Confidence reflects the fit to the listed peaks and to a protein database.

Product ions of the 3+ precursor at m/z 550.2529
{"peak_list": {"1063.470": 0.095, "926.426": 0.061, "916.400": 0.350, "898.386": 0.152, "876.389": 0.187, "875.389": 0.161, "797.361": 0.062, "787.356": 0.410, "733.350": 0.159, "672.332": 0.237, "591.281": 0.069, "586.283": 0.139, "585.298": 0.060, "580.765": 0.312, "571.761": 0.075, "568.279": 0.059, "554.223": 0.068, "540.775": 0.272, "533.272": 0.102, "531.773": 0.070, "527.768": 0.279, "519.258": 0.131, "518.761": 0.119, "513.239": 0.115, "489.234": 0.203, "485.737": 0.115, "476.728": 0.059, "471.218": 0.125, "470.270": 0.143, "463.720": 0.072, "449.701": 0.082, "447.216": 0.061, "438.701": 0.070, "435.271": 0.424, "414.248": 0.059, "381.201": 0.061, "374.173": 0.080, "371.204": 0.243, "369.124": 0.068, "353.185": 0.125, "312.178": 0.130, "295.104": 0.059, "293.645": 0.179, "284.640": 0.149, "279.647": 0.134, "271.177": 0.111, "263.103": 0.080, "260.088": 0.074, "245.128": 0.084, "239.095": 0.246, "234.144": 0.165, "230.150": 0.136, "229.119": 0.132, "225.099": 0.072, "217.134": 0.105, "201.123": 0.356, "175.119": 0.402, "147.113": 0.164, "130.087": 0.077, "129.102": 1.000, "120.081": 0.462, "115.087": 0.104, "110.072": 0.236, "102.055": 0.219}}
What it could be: {"TKDGSPFEDSDVHSK": 0.99}
Modifications: none
Elemental formula: C69H105N19O28
Precursor error: -0.5 ppm
Intensity explained: 56%
Bond coverage: 11 of 14
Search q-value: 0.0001
Organism: Marchantia polymorpha
Residues whose order the peaks leave open: T1-K2, D3-S5
Peaks accounted for: immonium E (102.055); immonium H (110.072); immonium F (120.081); y1-H2O (129.102); y1-NH3 (130.087); y1 (147.113); PF-CO internal (217.134); HS internal (225.099); b2 (230.150); y2 (234.144); PF internal (245.128); DGS internal (260.088); b6-H2O^2 (284.640); b6^2 (293.645); y3 (371.204); PFE internal (374.173); y8-H2O^2 (449.701); y4 (470.270); b5-H2O (471.218); b5 (489.234); y10-H2O^2 (571.761); y10^2 (580.765); y5 (585.298); b6 (586.283); y6 (672.332); b7 (733.350); y7 (787.356); y8-H2O (898.386); y8 (916.400); y9 (1063.470)

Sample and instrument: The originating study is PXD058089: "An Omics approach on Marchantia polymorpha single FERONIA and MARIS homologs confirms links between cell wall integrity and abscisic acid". The sample was obtained from Marchantia polymorpha. Sample conditions: run type: fraction series; material: thallus with rhizoids; pooled conditions: Tak-1, Tak-2, Mpfer-1, Mpmri-1; extract: strong cation exchange fractionation; fraction: SCX fraction 7. Proteins were proteolysed with trypsin. Acquisition: HCD on Q Exactive Plus.